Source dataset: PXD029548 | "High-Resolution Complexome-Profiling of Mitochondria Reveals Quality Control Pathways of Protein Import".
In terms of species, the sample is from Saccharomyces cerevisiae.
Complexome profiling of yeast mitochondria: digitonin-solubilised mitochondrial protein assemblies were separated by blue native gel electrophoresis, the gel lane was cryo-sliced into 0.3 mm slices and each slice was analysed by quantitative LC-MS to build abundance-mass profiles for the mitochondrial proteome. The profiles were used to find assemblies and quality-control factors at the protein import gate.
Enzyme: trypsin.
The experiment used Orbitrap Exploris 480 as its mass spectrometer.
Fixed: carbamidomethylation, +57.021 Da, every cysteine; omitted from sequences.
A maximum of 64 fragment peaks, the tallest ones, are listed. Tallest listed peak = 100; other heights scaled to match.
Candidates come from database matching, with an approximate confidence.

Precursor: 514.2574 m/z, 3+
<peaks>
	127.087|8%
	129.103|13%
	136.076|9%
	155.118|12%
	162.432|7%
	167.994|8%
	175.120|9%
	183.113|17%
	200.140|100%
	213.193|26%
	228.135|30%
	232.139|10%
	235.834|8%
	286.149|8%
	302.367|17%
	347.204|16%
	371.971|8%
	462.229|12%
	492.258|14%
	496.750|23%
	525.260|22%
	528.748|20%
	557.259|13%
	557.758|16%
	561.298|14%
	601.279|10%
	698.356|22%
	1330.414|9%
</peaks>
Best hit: NIISGPGGM(+15.99)HVDTAR (prob. 0.90) or NIISGP(+15.99)GGMHVDTAR (prob. 0.10)
Mods: oxidation on M9
Calculated monoisotopic mass: 1539.7464 Da
Error: +2.6 ppm
Matched intensity: 62%
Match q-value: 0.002
Protein match: Mitochondrial import inner membrane translocase subunit TIM23 (TIM23, P32897)
Location: 43-57
Species: Saccharomyces cerevisiae
Fragment assignments (first sequence):
  200.140 a2
  228.135 b2
  496.750 y10-64(2+)
  525.260 y11-64(2+)
  698.356 y6
  528.748 y10(2+)
  557.758 y11(2+)+i
  347.204 y3
  561.298 y5
  557.259 y11(2+)
  462.229 y4
  175.120 y1